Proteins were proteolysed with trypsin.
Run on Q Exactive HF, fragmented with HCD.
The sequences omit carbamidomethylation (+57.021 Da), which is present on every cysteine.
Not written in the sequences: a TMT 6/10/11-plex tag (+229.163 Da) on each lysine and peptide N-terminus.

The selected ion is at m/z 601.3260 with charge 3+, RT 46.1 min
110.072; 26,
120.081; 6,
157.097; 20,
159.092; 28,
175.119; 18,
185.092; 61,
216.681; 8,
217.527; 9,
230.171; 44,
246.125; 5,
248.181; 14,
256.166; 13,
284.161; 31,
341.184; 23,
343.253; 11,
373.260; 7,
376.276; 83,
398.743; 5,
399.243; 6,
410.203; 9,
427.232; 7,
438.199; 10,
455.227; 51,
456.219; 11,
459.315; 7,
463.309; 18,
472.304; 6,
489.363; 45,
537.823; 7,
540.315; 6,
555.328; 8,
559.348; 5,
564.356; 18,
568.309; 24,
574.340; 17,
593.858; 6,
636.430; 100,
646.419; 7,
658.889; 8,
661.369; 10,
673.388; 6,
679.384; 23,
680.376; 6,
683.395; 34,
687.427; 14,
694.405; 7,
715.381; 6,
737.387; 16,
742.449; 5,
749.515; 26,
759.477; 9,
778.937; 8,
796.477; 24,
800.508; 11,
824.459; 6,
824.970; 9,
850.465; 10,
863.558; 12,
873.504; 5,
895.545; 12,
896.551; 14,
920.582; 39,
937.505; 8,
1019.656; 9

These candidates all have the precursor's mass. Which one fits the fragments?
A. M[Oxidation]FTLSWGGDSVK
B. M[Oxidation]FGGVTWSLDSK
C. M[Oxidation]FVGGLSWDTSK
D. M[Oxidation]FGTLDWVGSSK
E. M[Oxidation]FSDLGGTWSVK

C = M[Oxidation]FVGGLSWDTSK. b and y ions matched to peaks: 1 for A, 3 for B, 7 for C, 2 for D and 1 for E.

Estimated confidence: confident, 99%
Fragment assignments:
376.276 → y1
463.309 → y2
564.356 → y3
679.384 → y4
737.387 → b5
850.465 → b6
937.505 → b7
661.369 → y4-H2O
559.348 → b3-CH4SO
673.388 → b5-CH4SO
873.504 → b7-CH4SO
120.081 → imm F
159.092 → imm W
230.171 → tag ion